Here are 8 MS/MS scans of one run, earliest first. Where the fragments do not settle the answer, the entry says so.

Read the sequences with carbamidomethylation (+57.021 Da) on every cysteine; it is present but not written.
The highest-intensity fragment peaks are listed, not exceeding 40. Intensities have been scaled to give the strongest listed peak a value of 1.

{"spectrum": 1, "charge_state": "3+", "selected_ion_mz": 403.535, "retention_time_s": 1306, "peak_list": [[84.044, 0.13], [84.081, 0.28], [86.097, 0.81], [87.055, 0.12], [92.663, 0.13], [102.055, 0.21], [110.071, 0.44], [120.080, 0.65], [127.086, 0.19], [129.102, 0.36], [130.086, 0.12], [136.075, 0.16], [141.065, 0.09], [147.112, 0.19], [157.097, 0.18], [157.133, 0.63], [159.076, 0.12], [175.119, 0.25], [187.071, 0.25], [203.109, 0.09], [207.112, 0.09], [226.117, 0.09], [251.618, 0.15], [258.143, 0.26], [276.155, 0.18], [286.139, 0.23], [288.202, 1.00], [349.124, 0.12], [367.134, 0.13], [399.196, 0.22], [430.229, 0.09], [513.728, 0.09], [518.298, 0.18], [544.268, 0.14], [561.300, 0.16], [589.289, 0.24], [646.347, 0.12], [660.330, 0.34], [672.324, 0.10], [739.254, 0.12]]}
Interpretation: VGEFSGANK(+43.01)EK [0.90]
Assigned peaks: {"147.112": "y1+ +K", "276.155": "y2+ +E", "561.300": "y4+ +NK(+43.01)", "157.097": "b2+ +VG", "286.139": "b3+ +E", "130.086": "y1-NH3+", "430.229": "y3-NH3+", "544.268": "y4-NH3+", "672.324": "y6-NH3+", "129.102": "a2+", "258.143": "a3+", "84.044": "imm(E-H2O)", "84.081": "imm(K-NH3)", "87.055": "imm(N)", "102.055": "imm(E)", "120.080": "imm(F)"}

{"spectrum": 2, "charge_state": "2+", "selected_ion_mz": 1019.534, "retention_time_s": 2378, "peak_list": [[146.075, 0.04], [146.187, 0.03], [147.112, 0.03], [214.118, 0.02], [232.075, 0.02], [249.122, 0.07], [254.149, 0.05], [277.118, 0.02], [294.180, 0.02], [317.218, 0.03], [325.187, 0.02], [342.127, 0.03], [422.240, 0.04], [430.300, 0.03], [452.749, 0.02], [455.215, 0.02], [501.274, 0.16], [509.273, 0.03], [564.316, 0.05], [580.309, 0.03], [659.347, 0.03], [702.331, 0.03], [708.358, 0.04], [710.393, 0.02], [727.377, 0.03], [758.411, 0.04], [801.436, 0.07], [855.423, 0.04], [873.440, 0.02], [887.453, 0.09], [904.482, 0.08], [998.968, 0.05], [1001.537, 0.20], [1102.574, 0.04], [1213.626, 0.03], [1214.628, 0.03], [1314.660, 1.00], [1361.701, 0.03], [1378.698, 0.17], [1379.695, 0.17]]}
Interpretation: ATNFLAHEKIWFDK(+43.01)FK [0.25] / ATNFLAHEKIWFDKFK(+43.01) [0.10]
Assigned peaks (best match): {"147.112": "y1+ +K", "294.180": "y2+ +F", "580.309": "y4+ +DK(+43.01)", "727.377": "y5+ +F"}

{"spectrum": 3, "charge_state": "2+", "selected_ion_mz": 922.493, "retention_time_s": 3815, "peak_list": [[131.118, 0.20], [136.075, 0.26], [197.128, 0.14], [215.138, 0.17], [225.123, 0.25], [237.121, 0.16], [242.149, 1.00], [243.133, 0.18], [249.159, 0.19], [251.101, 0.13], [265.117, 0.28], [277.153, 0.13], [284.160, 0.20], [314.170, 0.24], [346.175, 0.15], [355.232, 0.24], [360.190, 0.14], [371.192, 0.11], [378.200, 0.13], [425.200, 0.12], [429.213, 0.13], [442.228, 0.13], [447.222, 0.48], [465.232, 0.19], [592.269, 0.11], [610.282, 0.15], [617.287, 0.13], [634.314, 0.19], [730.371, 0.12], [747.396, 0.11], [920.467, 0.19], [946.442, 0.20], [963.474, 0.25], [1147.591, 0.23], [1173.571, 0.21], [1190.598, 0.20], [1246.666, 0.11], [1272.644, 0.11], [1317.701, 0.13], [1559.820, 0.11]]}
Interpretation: LQLEAVNITDLSEN(+0.98)RK [0.30] / LQLEAVNITDLSENR(+0.98)K [0.05]
Assigned peaks (best match): {"634.314": "y5+", "747.396": "y6+ +L", "963.474": "y8+ +TD", "1190.598": "y10+ +NI", "242.149": "b2+ +LQ", "355.232": "b3+ +L", "617.287": "y5-NH3+", "730.371": "y6-NH3+", "946.442": "y8-NH3+", "1173.571": "y10-NH3+", "1272.644": "y11-NH3+", "225.123": "b2-NH3+", "314.170": "internal-LEA", "371.192": "internal-QLE", "442.228": "internal-QLEA"}

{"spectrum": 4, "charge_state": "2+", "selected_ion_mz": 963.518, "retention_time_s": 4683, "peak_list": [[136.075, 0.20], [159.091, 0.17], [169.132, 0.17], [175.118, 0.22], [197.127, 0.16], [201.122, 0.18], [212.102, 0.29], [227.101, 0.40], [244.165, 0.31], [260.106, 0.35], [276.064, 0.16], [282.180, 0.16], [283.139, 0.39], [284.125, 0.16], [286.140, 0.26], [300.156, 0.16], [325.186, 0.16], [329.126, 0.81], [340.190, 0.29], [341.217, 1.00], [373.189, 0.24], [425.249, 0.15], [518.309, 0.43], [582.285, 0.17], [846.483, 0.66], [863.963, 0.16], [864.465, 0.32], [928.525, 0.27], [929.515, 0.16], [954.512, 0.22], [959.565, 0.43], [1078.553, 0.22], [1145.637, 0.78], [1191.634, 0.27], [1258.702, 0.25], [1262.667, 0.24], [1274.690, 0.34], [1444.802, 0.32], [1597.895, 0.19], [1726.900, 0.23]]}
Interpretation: CPAPELLGGPSVFLFPPK [0.50]
Assigned peaks: {"244.165": "y2+ +PK", "341.217": "y3+ +P", "1145.637": "y11+", "1258.702": "y12+ +L", "1597.895": "y15+ +PEL", "329.126": "b3+ +CPA", "954.512": "parent-H2O++", "212.102": "internal-GGP", "325.186": "internal-LGGP"}

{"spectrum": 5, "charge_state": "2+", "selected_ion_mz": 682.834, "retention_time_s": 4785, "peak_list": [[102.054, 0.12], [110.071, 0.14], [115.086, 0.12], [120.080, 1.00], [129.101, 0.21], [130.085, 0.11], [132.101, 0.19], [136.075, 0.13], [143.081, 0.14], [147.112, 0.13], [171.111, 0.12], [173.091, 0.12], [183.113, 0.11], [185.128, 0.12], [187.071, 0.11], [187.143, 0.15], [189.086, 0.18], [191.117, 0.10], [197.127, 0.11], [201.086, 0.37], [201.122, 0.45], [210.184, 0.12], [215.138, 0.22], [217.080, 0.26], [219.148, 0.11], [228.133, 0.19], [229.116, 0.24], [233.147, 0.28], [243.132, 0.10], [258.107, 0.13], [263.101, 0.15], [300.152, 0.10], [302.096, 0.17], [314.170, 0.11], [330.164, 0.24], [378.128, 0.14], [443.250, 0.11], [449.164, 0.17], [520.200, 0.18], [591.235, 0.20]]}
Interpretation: AAFDDAIAELDTL [0.80]
Assigned peaks: {"132.101": "y1+ +L", "233.147": "y2+ +T", "143.081": "b2+ +AA", "520.200": "b5+ +FDD", "591.235": "b6+ +A", "215.138": "y2-H2O+", "330.164": "y3-H2O+", "443.250": "y4-H2O+", "115.086": "a2+", "300.152": "internal-DAI", "302.096": "internal-DDA", "314.170": "internal-IAE", "378.128": "internal-FDD", "449.164": "internal-AFDD", "102.054": "imm(E)", "120.080": "imm(F)"}

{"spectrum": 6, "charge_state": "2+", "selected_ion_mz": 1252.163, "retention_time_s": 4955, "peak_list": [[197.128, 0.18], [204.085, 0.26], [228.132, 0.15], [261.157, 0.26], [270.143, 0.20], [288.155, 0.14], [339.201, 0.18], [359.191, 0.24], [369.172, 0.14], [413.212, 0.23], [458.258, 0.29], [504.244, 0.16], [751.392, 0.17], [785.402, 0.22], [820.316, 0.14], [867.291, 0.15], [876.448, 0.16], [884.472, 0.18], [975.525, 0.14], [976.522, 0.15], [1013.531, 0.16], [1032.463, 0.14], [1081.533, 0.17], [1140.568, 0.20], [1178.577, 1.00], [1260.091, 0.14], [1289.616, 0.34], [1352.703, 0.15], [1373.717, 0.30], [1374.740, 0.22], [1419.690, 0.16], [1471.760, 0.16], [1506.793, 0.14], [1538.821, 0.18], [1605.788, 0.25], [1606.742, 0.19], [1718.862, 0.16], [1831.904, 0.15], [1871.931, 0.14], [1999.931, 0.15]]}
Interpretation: SSLAVVDLIDAIQPGCINYDLVK [0.90]
Assigned peaks: {"751.392": "y6+", "1081.533": "y9+ +GCI", "1178.577": "y10+ +P", "1605.788": "y14+", "1718.862": "y15+ +I", "288.155": "b3+ +SSL", "359.191": "b4+ +A", "458.258": "b5+ +V", "1013.531": "b10+", "1289.616": "y11-NH3+", "270.143": "b3-H2O+", "339.201": "internal-IQP"}

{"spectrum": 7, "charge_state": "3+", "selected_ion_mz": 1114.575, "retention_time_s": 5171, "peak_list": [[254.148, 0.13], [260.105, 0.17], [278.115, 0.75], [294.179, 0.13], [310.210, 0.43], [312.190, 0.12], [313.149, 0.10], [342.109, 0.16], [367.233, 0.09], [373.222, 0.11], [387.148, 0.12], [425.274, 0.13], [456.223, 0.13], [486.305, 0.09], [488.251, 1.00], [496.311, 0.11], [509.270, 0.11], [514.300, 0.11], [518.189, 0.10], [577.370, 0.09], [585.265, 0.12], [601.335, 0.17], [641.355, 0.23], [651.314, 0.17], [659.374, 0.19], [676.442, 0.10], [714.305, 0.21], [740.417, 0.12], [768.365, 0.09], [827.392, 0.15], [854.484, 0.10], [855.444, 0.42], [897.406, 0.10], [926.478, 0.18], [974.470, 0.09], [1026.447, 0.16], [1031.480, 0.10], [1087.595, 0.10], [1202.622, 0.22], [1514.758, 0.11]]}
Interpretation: YIAPTILTDVDPQSPVMQEEIFGPVLPIVC [0.90]
Assigned peaks: {"278.115": "y2+ +VC", "488.251": "y4+ +PI", "601.335": "y5+ +L", "854.484": "y8+ +GPV", "659.374": "b6+", "1087.595": "b10+", "1202.622": "b11+ +D", "1514.758": "b14+ +PQS", "260.105": "y2-H2O+", "641.355": "b6-H2O+", "254.148": "internal-GPV", "294.179": "internal-PTI-H2O", "310.210": "internal-PVL", "312.190": "internal-PTI", "313.149": "internal-PQS", "367.233": "internal-GPVL", "387.148": "internal-QEE", "425.274": "internal-PTIL", "456.223": "internal-PVMQ", "509.270": "internal-PQSPV", "518.189": "internal-MQEE", "585.265": "internal-PVMQE", "714.305": "internal-PVMQEE"}

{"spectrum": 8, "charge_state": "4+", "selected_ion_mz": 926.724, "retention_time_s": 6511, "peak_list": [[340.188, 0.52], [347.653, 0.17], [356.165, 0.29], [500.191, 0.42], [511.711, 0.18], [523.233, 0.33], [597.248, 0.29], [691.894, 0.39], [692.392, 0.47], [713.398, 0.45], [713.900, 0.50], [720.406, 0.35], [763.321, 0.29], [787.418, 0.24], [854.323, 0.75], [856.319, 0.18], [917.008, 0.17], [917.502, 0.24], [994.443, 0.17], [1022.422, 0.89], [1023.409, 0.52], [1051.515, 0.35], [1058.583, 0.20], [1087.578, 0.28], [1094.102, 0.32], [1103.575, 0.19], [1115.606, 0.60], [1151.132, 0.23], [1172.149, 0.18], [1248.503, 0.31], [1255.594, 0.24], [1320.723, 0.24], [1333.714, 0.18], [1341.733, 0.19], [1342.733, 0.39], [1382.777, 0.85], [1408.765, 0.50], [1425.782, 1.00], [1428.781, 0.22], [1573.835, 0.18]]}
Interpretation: THTCPPCPAPELLGGPSVFLFPPKPK(+43.01)DTLMISR [0.25] / THTCPPCPAPELLGGPSVFLFPPK(+43.01)PKDTLMISR [0.05]
Assigned peaks (best match): {"720.406": "y6+", "1103.575": "y9+ +PK(+43.01)D", "1425.782": "y12+ +PPK", "713.398": "y12++", "917.008": "y15++ +FLF", "1058.583": "y18++ +PSV", "1115.606": "y20++ +GG", "1172.149": "y21++ +L", "1341.733": "y24++ +PEL", "500.191": "b4+", "597.248": "b5+ +P", "347.653": "b6++ +P", "854.323": "b7+ +C", "1022.422": "b9+ +PA", "511.711": "b9++", "1248.503": "b11+ +PE", "1408.765": "y12-NH3+", "340.188": "internal-PEL", "523.233": "internal-PPCPA", "713.900": "y12++ isotope", "917.502": "y15++ isotope"}

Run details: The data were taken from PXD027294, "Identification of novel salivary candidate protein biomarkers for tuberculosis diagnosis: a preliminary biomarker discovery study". Sample organism: Homo sapiens. The sample: material: saliva. The proteins underwent trypsin digestion. Data were collected with HCD fragmentation on Q Exactive.